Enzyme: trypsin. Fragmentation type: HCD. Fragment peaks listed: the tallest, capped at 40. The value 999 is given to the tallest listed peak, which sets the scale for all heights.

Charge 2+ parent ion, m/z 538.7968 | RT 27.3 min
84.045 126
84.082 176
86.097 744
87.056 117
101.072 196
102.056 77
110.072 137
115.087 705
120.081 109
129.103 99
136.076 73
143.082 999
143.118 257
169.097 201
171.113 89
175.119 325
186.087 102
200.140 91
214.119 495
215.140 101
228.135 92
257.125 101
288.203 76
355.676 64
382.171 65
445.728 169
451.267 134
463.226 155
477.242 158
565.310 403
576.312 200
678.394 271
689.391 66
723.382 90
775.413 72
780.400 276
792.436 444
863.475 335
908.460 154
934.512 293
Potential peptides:
1. AAAANLNYIR | confident
Modifications: none
Theoretical neutral mass: 1075.5774 Da
Precursor mass error: +1.5 ppm
Cleavages seen: 8 of 9
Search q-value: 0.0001
Measured neutral mass: 1075.579 Da
Ions assigned:
84.045 126 ?
84.082 176 ?
86.097 744 L/I immonium
87.056 117 N immonium
101.072 196 ?
102.056 77 ?
110.072 137 ?
115.087 705 a_2
120.081 109 ?
129.103 99 ?
136.076 73 Y immonium
143.082 999 b_2
143.118 257 ?
169.097 201 ?
171.113 89 ?
175.119 325 y_1
186.087 102 internal-AN
200.140 91 internal-NL-CO
214.119 495 b_3
215.140 101 ?
228.135 92 internal-NL
257.125 101 internal-AAN
288.203 76 y_2
355.676 64 ?
382.171 65 b_5-NH3
445.728 169 ?
451.267 134 y_3
463.226 155 ?
477.242 158 ?
565.310 403 y_4
576.312 200 ?
678.394 271 y_5
689.391 66 ?
723.382 90 ?
775.413 72 y_6-NH3
780.400 276 ?
792.436 444 y_6
863.475 335 y_7
908.460 154 ?
934.512 293 y_8